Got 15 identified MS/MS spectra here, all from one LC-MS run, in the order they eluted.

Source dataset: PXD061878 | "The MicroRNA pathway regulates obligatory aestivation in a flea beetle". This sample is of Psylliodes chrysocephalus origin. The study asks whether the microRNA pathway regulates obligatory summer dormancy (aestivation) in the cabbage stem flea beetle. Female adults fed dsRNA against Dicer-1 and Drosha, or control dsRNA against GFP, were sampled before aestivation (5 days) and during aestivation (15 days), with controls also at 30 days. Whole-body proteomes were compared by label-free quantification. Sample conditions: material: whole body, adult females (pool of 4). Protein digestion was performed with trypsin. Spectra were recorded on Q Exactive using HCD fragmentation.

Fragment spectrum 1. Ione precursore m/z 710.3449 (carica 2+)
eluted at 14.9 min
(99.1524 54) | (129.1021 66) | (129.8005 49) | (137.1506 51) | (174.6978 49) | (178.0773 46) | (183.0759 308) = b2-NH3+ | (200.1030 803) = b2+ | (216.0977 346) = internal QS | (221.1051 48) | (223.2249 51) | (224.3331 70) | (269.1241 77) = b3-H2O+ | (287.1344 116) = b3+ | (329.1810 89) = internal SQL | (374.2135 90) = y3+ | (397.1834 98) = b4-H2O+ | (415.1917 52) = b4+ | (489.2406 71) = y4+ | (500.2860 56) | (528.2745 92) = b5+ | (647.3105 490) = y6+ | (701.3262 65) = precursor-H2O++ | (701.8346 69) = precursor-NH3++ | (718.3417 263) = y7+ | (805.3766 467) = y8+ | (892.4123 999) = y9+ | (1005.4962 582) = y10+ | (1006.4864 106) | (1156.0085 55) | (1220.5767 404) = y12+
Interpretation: AQSQLSSAGTDQAR
Certainty: 99%
Precursor error: +0.2 ppm
Explained intensity: 89%
Precursor neutral mass: 1418.675 Da

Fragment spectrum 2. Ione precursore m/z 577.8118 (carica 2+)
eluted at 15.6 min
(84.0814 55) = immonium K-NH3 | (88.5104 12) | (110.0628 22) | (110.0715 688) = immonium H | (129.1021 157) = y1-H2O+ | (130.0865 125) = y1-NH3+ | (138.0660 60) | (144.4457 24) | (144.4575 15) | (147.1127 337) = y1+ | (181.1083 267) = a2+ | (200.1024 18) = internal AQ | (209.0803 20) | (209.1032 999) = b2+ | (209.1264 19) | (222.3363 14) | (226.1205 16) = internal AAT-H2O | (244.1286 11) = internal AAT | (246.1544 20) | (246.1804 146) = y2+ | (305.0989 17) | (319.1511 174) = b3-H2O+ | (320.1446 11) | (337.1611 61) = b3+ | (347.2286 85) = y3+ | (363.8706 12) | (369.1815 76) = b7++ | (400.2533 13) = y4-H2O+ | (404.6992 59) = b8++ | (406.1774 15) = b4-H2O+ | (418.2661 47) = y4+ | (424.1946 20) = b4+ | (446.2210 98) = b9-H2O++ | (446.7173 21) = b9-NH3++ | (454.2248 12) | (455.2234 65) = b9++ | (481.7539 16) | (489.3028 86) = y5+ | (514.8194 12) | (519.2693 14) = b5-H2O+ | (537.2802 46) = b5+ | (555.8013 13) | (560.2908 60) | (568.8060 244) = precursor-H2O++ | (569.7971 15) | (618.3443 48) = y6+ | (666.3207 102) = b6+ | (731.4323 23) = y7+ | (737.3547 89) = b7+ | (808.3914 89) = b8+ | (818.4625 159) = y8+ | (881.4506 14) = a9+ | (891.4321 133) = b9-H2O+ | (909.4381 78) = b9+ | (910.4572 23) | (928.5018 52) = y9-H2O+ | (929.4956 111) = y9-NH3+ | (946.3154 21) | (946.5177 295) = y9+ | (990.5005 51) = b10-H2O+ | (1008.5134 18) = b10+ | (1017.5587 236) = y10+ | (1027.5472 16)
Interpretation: HAQSLEAATVK
Certainty: 99%
Precursor error: -0.1 ppm
Explained intensity: 93%
Precursor neutral mass: 1153.609 Da

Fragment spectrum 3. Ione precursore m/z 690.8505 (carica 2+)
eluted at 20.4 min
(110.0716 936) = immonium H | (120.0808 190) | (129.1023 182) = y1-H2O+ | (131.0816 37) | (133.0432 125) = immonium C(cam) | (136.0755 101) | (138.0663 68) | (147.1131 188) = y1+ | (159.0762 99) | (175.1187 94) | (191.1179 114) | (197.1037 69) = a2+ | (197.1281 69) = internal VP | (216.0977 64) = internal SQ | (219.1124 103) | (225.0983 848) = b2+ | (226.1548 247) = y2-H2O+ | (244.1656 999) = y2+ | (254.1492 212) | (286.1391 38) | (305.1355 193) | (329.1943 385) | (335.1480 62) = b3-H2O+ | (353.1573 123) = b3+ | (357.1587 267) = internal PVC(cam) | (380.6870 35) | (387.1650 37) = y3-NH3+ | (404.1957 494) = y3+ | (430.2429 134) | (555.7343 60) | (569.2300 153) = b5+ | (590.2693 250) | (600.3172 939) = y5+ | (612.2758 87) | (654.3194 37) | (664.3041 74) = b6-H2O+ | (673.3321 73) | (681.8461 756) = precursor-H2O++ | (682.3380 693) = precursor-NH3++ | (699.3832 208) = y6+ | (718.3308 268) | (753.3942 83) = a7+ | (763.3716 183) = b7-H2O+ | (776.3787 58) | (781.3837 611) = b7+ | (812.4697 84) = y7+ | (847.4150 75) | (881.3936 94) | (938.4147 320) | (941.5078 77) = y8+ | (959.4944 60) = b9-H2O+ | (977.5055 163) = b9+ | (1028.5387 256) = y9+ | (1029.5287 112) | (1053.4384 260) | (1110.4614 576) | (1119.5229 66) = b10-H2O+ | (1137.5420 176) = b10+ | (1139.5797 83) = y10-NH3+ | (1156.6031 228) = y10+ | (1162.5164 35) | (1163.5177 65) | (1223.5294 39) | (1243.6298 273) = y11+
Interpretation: HSQSEIVPVC(cam)PK
Certainty: 99%
Precursor error: -0.2 ppm
Explained intensity: 70%
Precursor neutral mass: 1379.686 Da
Looks chimeric with: GTIGDGYQC(cam)TPGR, charge 2, m/z 691.31; its peaks: 159.08 is b2+, 175.12 is y1+, 329.19 is y3+, 430.24 is y4+, 590.27 is y5+, 718.33 is y6+, 881.39 is y7+, 938.41 is y8+, 1053.44 is y9+, 1110.46 is y10+

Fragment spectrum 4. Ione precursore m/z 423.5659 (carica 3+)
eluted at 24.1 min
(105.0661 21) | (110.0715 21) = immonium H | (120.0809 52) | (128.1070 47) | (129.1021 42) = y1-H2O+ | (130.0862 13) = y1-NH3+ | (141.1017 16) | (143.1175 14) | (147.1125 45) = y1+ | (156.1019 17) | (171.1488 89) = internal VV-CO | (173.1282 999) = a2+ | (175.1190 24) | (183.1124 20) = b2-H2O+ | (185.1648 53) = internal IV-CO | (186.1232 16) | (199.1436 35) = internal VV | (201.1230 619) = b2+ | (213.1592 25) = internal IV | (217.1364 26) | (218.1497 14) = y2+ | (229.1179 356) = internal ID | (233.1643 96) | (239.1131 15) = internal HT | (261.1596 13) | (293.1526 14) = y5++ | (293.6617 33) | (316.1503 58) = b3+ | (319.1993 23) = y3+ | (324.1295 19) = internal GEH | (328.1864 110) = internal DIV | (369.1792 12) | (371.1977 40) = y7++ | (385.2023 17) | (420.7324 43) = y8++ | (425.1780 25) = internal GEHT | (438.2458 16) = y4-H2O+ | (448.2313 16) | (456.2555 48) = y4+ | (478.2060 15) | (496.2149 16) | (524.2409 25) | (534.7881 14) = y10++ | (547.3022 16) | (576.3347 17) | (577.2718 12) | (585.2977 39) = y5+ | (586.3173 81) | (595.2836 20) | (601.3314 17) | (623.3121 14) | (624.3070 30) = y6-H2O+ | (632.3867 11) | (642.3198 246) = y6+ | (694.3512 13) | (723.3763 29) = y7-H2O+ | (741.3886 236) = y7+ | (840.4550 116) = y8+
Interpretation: SIDIVVGEHTAK
Certainty: 99%
Precursor error: -1.1 ppm
Explained intensity: 84%
Precursor neutral mass: 1267.676 Da

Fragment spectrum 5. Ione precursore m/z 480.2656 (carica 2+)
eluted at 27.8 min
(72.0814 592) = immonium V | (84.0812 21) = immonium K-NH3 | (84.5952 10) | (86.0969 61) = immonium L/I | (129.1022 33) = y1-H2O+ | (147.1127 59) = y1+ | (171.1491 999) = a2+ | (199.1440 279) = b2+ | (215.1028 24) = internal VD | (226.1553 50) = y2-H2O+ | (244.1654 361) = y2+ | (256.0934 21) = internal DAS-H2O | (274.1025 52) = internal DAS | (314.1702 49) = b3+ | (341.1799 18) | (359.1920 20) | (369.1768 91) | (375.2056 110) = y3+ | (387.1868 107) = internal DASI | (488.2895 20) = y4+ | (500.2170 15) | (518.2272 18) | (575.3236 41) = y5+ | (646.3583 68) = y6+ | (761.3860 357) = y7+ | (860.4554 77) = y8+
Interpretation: VVDASIMPK
Certainty: 99%
Precursor error: +0.9 ppm
Explained intensity: 95%
Precursor neutral mass: 958.517 Da

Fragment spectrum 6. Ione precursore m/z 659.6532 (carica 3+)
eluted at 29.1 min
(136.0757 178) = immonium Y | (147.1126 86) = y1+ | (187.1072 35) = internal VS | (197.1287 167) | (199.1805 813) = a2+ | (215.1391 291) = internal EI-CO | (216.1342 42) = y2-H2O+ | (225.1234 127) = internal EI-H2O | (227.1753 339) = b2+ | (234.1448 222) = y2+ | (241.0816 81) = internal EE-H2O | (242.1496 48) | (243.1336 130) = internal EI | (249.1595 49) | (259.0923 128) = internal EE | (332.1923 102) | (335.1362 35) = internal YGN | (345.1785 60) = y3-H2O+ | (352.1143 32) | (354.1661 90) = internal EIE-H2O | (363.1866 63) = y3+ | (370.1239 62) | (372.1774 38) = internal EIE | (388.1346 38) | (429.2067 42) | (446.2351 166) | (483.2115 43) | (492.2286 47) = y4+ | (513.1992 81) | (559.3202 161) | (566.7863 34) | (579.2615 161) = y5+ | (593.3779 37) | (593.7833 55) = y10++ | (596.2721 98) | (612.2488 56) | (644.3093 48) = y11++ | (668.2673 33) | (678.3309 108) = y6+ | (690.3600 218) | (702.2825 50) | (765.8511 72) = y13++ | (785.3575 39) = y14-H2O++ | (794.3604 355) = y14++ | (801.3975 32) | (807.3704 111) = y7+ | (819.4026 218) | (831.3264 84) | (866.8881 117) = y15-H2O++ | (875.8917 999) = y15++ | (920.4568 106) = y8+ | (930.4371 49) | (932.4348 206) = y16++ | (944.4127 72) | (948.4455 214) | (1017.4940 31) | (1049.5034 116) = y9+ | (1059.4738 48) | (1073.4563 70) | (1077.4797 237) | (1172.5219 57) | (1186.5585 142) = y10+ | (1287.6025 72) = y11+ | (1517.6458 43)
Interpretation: ILYGNETHEIEVSEESK
Certainty: 99%
Precursor error: +0.2 ppm
Explained intensity: 67%
Precursor neutral mass: 1975.938 Da

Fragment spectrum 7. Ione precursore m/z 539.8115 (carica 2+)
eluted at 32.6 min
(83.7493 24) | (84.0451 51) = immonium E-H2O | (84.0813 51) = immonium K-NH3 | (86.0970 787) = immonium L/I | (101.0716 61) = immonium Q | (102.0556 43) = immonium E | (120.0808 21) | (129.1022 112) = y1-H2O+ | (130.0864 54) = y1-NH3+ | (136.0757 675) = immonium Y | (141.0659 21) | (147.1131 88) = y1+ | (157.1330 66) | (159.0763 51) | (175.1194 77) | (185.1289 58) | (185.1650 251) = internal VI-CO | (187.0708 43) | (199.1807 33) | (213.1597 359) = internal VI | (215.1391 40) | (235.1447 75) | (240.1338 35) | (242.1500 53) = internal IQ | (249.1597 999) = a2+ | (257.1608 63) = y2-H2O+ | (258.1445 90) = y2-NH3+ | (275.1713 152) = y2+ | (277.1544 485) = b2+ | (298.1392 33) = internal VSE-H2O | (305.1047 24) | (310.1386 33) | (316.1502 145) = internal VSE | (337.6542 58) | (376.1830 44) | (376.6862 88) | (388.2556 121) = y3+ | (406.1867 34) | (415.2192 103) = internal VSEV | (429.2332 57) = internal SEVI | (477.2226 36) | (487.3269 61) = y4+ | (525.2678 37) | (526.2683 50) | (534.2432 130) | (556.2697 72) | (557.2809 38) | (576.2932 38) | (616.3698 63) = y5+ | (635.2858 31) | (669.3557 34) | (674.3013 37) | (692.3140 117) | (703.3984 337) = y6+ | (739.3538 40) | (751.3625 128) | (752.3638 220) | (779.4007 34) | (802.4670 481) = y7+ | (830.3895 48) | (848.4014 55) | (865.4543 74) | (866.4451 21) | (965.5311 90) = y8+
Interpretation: LYVSEVIQK
Certainty: 99%
Precursor error: +1.3 ppm
Explained intensity: 74%
Precursor neutral mass: 1077.608 Da

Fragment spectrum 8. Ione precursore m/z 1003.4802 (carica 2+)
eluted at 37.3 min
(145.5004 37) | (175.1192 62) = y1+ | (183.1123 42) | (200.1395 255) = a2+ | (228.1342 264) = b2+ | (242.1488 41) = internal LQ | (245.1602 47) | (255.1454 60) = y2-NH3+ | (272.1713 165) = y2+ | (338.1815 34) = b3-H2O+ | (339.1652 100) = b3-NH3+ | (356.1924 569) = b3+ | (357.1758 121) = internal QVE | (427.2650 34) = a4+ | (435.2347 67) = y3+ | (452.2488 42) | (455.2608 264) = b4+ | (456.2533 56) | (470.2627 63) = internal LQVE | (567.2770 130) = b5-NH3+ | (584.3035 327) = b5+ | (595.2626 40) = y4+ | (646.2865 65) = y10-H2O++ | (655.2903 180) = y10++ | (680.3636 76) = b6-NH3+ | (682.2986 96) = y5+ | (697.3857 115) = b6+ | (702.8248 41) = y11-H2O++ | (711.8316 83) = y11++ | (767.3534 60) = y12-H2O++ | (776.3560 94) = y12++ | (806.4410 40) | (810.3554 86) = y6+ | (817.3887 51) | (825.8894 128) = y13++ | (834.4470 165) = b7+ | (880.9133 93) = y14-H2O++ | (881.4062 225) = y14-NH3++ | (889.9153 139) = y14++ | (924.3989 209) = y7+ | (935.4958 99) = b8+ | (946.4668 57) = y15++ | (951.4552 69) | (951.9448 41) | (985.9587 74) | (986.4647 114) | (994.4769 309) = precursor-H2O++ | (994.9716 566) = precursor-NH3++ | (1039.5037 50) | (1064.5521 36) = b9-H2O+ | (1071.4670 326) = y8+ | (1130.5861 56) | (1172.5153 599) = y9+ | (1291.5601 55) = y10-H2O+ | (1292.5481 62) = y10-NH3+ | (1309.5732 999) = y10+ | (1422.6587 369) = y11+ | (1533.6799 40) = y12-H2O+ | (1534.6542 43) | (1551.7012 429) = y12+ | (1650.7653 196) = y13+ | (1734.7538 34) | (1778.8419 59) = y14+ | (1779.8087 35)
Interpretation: NLQVEIHTFNQSC(cam)YPR
Certainty: 99%
Precursor error: -0.9 ppm
Explained intensity: 91%
Precursor neutral mass: 2004.946 Da

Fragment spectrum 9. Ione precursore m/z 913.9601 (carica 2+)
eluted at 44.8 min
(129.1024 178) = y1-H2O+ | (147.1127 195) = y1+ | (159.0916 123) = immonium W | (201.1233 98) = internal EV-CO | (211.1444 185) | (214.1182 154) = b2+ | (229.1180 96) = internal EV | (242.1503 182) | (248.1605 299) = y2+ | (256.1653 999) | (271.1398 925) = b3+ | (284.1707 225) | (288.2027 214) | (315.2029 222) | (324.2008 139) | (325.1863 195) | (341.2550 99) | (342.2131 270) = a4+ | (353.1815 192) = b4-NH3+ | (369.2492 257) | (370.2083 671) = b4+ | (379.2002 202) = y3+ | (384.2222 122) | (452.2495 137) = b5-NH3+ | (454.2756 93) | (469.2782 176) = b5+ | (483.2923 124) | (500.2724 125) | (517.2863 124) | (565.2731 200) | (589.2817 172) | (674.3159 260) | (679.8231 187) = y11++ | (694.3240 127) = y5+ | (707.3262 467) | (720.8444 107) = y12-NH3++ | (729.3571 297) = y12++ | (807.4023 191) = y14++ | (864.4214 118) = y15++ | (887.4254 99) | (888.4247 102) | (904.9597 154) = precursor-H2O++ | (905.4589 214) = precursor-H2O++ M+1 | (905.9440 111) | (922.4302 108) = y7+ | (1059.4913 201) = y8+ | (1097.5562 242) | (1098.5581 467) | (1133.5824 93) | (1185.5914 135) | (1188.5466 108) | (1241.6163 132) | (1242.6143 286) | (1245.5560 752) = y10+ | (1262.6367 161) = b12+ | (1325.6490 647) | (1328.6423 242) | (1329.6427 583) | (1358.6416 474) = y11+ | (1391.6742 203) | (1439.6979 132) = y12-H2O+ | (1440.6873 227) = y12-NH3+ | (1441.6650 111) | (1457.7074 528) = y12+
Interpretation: VNGVVIGEHEVEWMTK
Certainty: 99%
Precursor error: +1.3 ppm
Explained intensity: 49%
Precursor neutral mass: 1825.906 Da
Looks chimeric with: AAILQSGSPLSC(cam)WAVHK, charge 2, m/z 912.98; its peaks: 256.17 is b3+, 284.17 is y2+, 369.25 is b4+, 454.28 is y4+, 1097.56 is y9+, 1185.59 is b12+, 1241.62 is y11+, 1328.64 is y12+

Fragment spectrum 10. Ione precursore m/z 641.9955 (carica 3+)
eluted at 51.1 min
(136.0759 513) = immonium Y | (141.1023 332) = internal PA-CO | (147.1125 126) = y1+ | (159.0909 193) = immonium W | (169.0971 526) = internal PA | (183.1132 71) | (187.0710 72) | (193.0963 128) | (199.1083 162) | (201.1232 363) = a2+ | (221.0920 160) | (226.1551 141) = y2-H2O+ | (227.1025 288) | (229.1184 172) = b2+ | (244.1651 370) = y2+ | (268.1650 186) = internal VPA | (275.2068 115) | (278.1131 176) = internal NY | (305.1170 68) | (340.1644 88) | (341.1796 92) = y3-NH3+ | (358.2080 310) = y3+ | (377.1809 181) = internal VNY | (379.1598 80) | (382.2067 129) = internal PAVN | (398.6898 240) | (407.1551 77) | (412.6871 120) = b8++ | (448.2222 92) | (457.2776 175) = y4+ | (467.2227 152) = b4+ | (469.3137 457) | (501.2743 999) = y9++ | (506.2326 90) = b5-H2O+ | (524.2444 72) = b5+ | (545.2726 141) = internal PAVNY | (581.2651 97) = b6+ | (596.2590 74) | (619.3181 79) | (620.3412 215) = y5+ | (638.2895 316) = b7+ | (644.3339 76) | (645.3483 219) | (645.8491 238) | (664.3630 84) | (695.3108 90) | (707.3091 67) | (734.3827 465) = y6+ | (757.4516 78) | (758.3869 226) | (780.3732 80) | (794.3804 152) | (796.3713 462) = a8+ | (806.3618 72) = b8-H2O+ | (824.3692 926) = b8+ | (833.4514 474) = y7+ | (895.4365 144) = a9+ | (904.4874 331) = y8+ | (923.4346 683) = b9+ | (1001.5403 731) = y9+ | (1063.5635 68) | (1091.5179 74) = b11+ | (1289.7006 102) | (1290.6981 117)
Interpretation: DLTHGGGWVPAVNYVNPK
Certainty: 99%
Precursor error: +0.4 ppm
Explained intensity: 73%
Precursor neutral mass: 1922.965 Da

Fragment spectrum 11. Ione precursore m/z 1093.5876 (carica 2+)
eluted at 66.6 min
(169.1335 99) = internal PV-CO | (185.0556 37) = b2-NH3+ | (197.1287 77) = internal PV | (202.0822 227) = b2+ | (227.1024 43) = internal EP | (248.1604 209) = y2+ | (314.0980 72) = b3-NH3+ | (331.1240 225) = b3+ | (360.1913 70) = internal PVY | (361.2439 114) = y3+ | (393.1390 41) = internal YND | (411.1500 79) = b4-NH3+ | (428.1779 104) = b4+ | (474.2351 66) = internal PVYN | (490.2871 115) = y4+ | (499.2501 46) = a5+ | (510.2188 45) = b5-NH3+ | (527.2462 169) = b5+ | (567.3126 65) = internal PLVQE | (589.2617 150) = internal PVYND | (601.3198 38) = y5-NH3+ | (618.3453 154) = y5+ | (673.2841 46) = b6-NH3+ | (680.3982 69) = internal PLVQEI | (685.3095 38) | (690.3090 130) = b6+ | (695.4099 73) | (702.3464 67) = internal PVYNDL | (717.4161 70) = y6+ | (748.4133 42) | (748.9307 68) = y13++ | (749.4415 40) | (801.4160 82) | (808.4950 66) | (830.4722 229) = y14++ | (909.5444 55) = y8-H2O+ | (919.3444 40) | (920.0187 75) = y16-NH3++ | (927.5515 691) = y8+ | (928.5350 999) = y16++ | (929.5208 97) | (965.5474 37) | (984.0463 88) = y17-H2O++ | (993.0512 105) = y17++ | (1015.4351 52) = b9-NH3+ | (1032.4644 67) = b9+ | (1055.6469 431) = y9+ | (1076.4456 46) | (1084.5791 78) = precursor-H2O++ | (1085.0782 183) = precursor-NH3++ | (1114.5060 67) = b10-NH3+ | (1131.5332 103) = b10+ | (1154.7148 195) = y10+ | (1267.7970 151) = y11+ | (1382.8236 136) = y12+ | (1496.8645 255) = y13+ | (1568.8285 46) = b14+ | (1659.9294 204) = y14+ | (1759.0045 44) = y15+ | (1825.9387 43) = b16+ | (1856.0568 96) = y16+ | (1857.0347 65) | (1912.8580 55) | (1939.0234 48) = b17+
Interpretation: SNEPVYNDLVKPLVQEITK
Certainty: 99%
Precursor error: -1.1 ppm
Explained intensity: 91%
Precursor neutral mass: 2185.161 Da

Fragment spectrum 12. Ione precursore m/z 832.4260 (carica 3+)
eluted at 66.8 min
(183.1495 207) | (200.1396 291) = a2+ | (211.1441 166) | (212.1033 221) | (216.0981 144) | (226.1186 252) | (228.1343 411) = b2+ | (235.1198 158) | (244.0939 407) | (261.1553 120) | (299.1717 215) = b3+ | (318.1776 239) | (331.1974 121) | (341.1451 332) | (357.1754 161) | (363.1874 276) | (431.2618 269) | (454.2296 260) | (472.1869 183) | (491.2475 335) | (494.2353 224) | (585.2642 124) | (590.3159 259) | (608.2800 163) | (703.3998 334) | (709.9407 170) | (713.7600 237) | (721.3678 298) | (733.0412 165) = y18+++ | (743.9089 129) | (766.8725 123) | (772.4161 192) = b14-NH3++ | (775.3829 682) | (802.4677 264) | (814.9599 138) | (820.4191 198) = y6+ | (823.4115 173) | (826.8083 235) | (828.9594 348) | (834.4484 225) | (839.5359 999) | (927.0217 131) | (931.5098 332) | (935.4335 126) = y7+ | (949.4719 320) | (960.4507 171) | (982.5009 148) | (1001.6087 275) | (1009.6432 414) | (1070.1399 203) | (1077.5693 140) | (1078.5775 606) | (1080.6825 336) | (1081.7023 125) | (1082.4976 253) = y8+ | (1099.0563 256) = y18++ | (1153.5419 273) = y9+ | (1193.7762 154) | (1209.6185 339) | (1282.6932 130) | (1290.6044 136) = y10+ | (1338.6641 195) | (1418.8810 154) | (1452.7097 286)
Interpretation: NLAPHLDFIALHAFDFYTPHR
Certainty: 90%
Precursor error: +0.6 ppm
Explained intensity: 16%
Precursor neutral mass: 2494.256 Da

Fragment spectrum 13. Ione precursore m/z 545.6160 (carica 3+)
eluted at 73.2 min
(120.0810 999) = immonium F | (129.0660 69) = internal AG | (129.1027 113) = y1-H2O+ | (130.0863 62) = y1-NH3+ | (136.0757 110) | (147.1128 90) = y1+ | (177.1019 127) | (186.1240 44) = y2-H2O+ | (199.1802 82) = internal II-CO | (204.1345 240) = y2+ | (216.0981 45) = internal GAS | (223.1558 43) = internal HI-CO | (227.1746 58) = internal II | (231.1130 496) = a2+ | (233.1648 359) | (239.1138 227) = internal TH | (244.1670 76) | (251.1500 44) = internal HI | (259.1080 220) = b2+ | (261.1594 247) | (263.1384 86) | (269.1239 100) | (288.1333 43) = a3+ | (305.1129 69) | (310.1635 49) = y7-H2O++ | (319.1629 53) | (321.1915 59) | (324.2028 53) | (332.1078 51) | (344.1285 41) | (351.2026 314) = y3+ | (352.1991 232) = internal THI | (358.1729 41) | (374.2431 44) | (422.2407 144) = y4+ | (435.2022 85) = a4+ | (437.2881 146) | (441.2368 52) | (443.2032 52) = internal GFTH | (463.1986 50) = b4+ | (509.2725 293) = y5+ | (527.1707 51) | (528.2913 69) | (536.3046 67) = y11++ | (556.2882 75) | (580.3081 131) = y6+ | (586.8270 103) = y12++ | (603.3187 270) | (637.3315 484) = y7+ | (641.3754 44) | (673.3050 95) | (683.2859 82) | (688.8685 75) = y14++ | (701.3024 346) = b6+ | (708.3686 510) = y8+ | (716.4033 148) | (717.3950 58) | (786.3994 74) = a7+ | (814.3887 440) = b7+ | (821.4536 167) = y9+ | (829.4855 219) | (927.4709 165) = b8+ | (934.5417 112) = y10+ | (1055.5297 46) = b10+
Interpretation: (pyro)-QFGFTHIIAGASAFGK
Certainty: 99%
Precursor error: +0.5 ppm
Explained intensity: 71%
Precursor neutral mass: 1633.826 Da
Looks chimeric with: FLILPDMLK, charge 2, m/z 545.32; its peaks: 261.16 is b2+, 374.24 is b3+, 603.32 is y5+, 716.40 is y6+, 829.49 is y7+

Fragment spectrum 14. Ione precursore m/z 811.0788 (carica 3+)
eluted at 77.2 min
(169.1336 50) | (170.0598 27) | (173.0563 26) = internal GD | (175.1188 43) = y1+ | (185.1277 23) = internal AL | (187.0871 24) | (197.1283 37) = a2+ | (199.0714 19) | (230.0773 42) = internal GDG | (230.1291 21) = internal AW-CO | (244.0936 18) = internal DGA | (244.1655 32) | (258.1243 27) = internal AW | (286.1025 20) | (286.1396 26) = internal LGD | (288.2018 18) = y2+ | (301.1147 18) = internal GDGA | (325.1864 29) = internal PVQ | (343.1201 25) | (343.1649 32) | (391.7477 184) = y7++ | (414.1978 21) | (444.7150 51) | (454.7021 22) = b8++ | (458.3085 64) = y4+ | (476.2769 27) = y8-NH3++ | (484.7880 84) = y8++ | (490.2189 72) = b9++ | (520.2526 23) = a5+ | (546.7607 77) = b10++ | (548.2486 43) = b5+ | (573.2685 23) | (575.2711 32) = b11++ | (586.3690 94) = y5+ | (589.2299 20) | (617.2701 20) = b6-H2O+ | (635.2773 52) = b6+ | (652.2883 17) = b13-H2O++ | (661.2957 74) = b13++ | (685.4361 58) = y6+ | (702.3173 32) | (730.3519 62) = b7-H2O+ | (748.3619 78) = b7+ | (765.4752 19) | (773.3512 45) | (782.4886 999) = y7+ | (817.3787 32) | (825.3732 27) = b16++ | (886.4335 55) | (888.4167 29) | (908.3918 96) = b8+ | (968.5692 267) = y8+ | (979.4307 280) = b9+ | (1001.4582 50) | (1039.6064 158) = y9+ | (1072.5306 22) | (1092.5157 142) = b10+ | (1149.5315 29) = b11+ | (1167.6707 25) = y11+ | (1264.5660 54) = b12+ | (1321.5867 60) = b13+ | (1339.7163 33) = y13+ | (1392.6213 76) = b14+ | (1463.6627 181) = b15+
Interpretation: (pyro)-QIEGHSIC(cam)ALGDGAAWPVQGLIR
Certainty: 99%
Precursor error: +1.3 ppm
Explained intensity: 86%
Precursor neutral mass: 2430.215 Da

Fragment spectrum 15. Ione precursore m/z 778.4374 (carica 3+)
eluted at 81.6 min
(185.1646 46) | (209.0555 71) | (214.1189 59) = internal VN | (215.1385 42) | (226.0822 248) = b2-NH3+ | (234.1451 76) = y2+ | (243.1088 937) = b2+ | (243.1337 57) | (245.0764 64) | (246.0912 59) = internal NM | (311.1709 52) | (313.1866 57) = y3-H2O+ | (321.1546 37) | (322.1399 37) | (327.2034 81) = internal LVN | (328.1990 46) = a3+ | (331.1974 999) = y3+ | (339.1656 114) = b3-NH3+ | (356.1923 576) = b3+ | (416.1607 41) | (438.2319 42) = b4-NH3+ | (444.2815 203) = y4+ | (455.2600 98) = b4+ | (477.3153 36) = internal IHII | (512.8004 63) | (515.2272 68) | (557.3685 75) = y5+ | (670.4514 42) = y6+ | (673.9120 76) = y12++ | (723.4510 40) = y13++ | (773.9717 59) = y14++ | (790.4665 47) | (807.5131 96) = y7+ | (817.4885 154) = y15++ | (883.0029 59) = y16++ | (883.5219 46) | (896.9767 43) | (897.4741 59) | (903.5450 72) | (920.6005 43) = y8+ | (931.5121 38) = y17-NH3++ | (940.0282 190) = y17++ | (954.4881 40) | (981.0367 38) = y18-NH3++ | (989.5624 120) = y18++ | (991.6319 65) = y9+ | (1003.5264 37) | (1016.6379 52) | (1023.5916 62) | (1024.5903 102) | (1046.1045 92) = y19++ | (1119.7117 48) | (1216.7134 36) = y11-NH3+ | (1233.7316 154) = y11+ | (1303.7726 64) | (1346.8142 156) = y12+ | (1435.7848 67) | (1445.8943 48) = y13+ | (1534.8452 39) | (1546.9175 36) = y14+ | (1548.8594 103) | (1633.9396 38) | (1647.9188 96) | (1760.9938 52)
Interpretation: NQLVNMSTVLNQAIHIIIPSK
Certainty: 99%
Precursor error: -1.4 ppm
Explained intensity: 76%
Precursor neutral mass: 2332.290 Da